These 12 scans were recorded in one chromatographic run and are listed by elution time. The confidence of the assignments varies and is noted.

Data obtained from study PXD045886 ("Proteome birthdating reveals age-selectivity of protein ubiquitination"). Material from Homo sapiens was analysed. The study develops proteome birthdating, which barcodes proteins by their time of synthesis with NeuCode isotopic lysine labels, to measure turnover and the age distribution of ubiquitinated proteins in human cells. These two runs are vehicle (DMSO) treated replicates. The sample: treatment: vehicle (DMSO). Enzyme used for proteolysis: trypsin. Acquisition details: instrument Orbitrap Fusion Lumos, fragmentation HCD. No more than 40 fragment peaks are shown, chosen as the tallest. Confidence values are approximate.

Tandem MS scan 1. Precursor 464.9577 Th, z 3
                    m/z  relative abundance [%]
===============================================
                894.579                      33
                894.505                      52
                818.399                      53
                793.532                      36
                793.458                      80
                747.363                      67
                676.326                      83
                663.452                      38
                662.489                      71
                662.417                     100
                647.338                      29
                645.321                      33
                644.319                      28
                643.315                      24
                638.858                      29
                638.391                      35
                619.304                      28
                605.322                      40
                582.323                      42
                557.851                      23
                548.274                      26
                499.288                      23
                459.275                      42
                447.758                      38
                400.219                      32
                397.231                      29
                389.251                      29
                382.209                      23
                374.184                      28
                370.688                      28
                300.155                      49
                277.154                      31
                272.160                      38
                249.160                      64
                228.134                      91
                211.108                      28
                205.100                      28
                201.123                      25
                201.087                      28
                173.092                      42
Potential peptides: unassigned
Precursor neutral mass: 1391.851 Da

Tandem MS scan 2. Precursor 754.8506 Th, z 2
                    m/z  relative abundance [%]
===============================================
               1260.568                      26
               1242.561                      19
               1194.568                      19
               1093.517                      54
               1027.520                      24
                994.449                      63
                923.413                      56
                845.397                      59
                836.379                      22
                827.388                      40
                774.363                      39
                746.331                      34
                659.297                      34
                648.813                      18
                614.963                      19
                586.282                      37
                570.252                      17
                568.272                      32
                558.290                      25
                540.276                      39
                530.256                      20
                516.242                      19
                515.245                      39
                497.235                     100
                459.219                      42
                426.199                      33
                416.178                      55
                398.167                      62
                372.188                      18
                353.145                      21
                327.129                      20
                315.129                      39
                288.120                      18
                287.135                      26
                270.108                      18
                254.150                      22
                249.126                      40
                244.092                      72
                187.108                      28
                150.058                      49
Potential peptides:
  AGDATVASEK[GG]ESVM (firm)
Precursor neutral mass: 1507.687 Da
Ion assignments:
* 150.058 = y1
* 187.108 = internal SV
* 244.092 = b3
* 249.126 = y2
* 270.108 = internal DAT-H2O
* 287.135 = a4
* 288.120 = internal DAT
* 315.129 = b4
* 372.188 = internal EK[GG]
* 398.167 = b5-H2O
* 416.178 = b5
* 459.219 = internal SEK[GG]
* 497.235 = b6-H2O
* 515.245 = b6
* 530.256 = internal ASEK[GG]
* 558.290 = a7
* 568.272 = b7-H2O
* 586.282 = b7
* 746.331 = parent-NH3 2+
* 836.379 = y6
* 923.413 = y7
* 994.449 = y8
* 1093.517 = y9
* 1194.568 = y10
* 1242.561 = b12-H2O
* 1260.568 = b12

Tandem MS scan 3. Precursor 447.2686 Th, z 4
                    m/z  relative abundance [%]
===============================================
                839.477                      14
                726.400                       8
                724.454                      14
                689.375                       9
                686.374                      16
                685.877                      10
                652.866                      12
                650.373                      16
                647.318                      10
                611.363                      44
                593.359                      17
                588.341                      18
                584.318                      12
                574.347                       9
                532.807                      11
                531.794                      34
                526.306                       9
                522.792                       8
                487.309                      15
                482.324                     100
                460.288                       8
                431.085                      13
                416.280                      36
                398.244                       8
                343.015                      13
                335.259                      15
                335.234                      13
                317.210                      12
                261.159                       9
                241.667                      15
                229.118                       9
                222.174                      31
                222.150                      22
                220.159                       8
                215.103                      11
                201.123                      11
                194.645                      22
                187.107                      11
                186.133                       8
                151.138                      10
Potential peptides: none found
Precursor neutral mass: 1785.045 Da

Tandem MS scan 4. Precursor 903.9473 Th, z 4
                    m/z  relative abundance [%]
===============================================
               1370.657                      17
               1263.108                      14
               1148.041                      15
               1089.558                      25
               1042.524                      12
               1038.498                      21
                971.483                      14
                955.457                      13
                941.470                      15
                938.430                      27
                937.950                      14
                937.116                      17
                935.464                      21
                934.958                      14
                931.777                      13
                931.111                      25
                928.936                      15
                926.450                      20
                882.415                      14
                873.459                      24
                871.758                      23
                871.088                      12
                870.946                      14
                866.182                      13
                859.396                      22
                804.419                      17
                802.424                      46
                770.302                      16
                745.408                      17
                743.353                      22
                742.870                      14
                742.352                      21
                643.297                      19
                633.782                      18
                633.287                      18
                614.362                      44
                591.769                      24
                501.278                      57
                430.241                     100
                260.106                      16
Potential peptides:
  MQTDK[GG]PFDQTTISLQM[Oxidation]GTNKGASQAGMLAPGTR selected as M+1 (fair)
  MQTDKPFDQTTISLQM[Oxidation]GTNK[GG]GASQAGMLAPGTR selected as M+1 (speculative)
These differ only in where the modification sits.
Precursor neutral mass: 3611.760 Da (M+1 peak)
Ion assignments for the first candidate:
* 260.106 = b2
* 430.241 = y4
* 501.278 = y5
* 614.362 = y6
* 745.408 = y7
* 802.424 = y8
* 873.459 = y9
* 937.950 = y19-NH3 2+

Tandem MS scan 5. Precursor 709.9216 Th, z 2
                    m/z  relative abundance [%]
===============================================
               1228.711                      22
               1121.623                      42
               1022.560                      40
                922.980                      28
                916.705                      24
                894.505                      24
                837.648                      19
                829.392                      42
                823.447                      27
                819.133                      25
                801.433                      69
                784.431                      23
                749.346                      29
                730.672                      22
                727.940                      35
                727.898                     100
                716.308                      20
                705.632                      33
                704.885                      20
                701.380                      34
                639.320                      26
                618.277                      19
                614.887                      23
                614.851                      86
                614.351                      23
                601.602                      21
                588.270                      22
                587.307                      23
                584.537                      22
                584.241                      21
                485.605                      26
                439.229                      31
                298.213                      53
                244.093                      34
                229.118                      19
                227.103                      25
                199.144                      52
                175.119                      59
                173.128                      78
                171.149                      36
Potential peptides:
  VVVVQAISALC[Carbamidomethyl]QK[Label:2H(4)] (fair)
Precursor neutral mass: 1417.829 Da
Ion assignments:
* 171.149 = a2
* 199.144 = b2
* 298.213 = b3
* 439.229 = y3
* 894.505 = y8
* 1022.560 = y9
* 1121.623 = y10

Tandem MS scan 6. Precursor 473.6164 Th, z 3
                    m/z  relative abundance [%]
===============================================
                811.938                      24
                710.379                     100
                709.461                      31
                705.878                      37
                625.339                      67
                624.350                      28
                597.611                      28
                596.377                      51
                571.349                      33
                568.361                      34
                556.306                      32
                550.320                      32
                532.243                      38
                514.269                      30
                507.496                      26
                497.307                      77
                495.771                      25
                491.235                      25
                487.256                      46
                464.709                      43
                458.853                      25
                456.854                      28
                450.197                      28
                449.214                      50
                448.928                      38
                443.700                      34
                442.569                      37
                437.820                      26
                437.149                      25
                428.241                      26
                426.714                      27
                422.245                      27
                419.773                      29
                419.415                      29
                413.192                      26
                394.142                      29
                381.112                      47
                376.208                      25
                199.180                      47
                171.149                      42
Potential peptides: none found
Precursor neutral mass: 1417.827 Da

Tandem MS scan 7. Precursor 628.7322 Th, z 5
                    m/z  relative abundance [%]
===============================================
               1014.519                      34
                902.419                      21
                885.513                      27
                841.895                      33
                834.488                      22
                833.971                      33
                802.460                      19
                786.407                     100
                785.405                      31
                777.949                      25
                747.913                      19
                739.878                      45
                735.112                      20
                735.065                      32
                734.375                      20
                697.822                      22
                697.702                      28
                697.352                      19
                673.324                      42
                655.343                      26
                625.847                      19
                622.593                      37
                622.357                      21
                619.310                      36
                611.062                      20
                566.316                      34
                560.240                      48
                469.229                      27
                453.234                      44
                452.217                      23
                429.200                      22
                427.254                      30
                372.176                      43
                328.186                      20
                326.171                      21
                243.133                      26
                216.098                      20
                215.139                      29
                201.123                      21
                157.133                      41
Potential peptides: no confident match
Precursor neutral mass: 3138.625 Da

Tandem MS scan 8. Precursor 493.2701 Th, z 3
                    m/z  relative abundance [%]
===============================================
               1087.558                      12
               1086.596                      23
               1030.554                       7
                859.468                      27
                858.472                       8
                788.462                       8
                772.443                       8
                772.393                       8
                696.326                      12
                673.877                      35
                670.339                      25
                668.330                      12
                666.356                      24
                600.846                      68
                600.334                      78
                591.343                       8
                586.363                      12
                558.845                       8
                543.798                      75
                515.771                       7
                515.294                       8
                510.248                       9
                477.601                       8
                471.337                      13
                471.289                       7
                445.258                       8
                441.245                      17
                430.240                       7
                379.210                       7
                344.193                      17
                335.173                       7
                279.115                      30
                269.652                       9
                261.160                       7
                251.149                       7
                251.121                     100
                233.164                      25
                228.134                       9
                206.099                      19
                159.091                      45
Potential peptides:
  MFIGGLSWDTSK[Label:2H(4)]K[Label:2H(4)] (firm)
Precursor neutral mass: 1476.788 Da
Ion assignments:
* 159.091 = immonium W
* 228.134 = internal IGG
* 233.164 = internal FI-CO
* 251.121 = a2
* 261.160 = internal FI
* 279.115 = b2
* 430.240 = y7 2+
* 471.337 = y4
* 515.294 = y9 2+
* 543.798 = y10 2+
* 586.363 = y5
* 591.343 = y11-H2O 2+
* 673.877 = y12 2+
* 772.443 = y6
* 859.468 = y7
* 1086.596 = y10

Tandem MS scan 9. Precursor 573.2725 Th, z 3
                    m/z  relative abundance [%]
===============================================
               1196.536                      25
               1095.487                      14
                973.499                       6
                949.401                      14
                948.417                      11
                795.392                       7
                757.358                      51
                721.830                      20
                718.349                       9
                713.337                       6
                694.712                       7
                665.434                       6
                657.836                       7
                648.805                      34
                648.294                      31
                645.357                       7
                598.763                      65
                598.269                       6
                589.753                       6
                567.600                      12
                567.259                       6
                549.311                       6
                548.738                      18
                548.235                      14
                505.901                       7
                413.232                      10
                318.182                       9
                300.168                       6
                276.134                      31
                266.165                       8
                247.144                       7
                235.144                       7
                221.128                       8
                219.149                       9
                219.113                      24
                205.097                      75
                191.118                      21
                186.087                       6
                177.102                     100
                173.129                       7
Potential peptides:
  GFAFVTFDDHDTVDK[Label:2H(4)] (firm)
Precursor neutral mass: 1716.796 Da
Ion assignments:
* 177.102 = a2
* 191.118 = internal FA-CO
* 205.097 = b2
* 219.113 = internal FA
* 219.149 = internal FV-CO
* 247.144 = internal FV
* 266.165 = y2
* 276.134 = b3
* 318.182 = internal AFV
* 567.600 = parent-NH3 3+
* 721.830 = y12 2+
* 757.358 = y13 2+
* 948.417 = y8
* 1095.487 = y9
* 1196.536 = y10

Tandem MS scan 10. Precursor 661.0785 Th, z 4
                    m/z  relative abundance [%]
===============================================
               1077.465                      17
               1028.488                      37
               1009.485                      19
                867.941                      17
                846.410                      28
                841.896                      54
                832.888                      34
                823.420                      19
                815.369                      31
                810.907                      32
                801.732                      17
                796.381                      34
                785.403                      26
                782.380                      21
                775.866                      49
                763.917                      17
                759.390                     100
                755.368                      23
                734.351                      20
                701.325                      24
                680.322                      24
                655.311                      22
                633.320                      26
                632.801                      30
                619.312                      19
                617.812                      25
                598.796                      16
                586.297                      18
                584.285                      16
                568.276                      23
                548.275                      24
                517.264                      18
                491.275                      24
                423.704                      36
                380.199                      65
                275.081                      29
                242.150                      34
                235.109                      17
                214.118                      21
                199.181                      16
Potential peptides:
  FNGGGHINHSIFWTNLSPNGGGEPK[Label:2H(4)] (good)
Precursor neutral mass: 2640.285 Da
Ion assignments:
* 380.199 = y8 2+
* 491.275 = y5
* 632.801 = b12-NH3 2+
* 734.351 = b13 2+
* 759.390 = y8
* 775.866 = b14-H2O 2+
* 810.907 = y15 2+
* 832.888 = b15-H2O 2+
* 841.896 = b15 2+
* 846.410 = y9

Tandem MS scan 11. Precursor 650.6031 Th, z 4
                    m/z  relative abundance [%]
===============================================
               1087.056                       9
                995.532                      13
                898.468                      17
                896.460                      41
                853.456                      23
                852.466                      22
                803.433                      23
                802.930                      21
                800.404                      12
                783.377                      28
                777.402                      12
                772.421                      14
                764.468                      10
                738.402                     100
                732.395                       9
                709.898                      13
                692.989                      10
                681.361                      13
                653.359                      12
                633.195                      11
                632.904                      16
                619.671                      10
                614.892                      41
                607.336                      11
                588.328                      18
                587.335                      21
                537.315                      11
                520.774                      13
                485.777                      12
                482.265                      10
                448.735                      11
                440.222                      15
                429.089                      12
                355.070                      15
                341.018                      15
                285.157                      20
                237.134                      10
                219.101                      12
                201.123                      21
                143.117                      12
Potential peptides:
  VIHDNFGIVEGLMTTVHAITATQK[Label:2H(4)] (good)
Precursor neutral mass: 2598.383 Da
Ion assignments:
* 440.222 = b8-NH3 2+
* 448.735 = b8 2+
* 537.315 = y10 2+
* 653.359 = y12 2+
* 709.898 = y13 2+
* 783.377 = b7
* 802.930 = y15 2+
* 803.433 = y15 2+ isotope
* 852.466 = y16 2+
* 896.460 = b8
* 995.532 = b9

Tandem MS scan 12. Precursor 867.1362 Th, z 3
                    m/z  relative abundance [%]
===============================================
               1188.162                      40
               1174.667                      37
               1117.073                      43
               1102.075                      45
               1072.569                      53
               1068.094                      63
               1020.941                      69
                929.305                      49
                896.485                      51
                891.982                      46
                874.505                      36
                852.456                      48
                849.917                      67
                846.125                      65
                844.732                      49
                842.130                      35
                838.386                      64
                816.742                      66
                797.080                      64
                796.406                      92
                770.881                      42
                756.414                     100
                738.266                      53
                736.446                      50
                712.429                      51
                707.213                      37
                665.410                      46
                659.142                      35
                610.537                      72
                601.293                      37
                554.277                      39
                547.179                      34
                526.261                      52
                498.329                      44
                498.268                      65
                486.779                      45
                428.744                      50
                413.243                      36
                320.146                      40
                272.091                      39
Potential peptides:
  VIHDNFGIVEGLMTTVHAITATQK[Label:2H(4)] (fair)
Precursor neutral mass: 2598.387 Da
Ion assignments:
* 428.744 = y8-NH3 2+
* 498.268 = b9 2+
* 554.277 = b10-NH3 2+
* 665.410 = y6
* 736.446 = y7
* 852.456 = y16 2+
* 1117.073 = y21-NH3 2+
* 1174.667 = y11